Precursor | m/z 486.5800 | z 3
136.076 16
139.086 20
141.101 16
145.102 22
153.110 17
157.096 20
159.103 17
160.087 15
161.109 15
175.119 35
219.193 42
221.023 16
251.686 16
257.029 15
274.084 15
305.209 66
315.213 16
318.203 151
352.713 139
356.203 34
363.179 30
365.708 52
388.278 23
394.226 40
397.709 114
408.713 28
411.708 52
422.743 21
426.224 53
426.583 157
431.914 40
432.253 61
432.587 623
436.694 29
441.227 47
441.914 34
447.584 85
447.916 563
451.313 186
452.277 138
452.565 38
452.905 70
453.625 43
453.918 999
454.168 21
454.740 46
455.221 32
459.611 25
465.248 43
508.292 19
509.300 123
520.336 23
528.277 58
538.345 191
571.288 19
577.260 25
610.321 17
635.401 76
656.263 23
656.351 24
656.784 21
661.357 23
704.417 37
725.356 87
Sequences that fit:
1. (itraq8)-FGM(ox)S(ph)PSK(itraq8) (confidence 0.99)
Molecular formula: C47[13C]14H101N14[15N]2O20PS; Error: -4.5 ppm; Backbone bonds with an ion: 5 of 6; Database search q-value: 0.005
Marked peaks: p-H3PO4^3+ at 453.918 | y2 at 538.345 | y1 at 451.313 | y3^2+ at 318.203 | y4-H3PO4^2+ at 352.713 | b1 at 452.277 | b2 at 509.300 | b4-H3PO4 at 725.356 | y3 at 635.401 | tag ion at 305.209 | y5-H3PO4^2+ at 426.224 | y6-H3PO4^2+ at 454.740 | p-CH4SO^3+ at 465.248 | y4-H3PO4 at 704.417 | y2-H2O at 520.336

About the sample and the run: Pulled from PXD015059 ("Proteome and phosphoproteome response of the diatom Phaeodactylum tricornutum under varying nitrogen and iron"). Origin (species): Phaeodactylum tricornutum. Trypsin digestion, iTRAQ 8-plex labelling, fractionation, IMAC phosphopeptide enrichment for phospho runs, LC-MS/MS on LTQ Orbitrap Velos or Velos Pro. Conditions of this sample: material: cells. Digestion was done with trypsin. Data were collected on LTQ Orbitrap Velos.